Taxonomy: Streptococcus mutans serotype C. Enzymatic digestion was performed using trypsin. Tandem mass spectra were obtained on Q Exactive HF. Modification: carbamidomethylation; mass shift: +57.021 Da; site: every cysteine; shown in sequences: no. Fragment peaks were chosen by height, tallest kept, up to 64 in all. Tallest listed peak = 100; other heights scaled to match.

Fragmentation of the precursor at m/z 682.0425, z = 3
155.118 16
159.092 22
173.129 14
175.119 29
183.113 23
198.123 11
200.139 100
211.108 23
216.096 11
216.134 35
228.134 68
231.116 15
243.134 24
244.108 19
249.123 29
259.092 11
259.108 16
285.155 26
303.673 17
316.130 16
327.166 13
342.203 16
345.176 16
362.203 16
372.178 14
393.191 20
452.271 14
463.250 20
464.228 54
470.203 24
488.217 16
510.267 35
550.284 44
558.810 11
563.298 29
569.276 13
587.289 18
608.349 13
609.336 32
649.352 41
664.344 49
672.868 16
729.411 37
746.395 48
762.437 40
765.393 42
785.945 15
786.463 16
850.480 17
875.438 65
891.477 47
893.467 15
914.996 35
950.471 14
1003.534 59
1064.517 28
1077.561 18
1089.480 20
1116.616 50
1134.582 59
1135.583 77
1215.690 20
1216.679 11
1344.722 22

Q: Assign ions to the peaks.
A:
m/z 175.119: y(1)
m/z 198.123: b(2)-H2O
m/z 216.134: b(2)
m/z 327.166: b(3)-H2O
m/z 342.203: LEV internal
m/z 345.176: b(3)
m/z 372.178: EEI internal
m/z 510.267: y(4)
m/z 558.810: y(9)++
m/z 608.349: y(10)++
m/z 609.336: y(5)
m/z 672.868: y(11)++
m/z 729.411: y(12)++
m/z 746.395: y(6)
m/z 785.945: y(13)++
m/z 850.480: y(14)++
m/z 875.438: y(7)
m/z 891.477: b(15)-NH3++
m/z 914.996: y(15)++
m/z 1003.534: y(8)
m/z 1116.616: y(9)
m/z 1215.690: y(10)
m/z 1344.722: y(11)

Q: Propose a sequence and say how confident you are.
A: SKEEILEVIKEHVTYAR
Match confidence: high, 99%
Runners-up: none
Likely also present: NLGWEIVSTGGTK, charge 2, m/z 681.36; its peaks: b(2) 228.134, b(3) 285.155, y(4) 362.203, y(5) 463.250, y(6) 550.284, y(7) 649.352, y(8) 762.437, y(10) 1077.561, y(11) 1134.582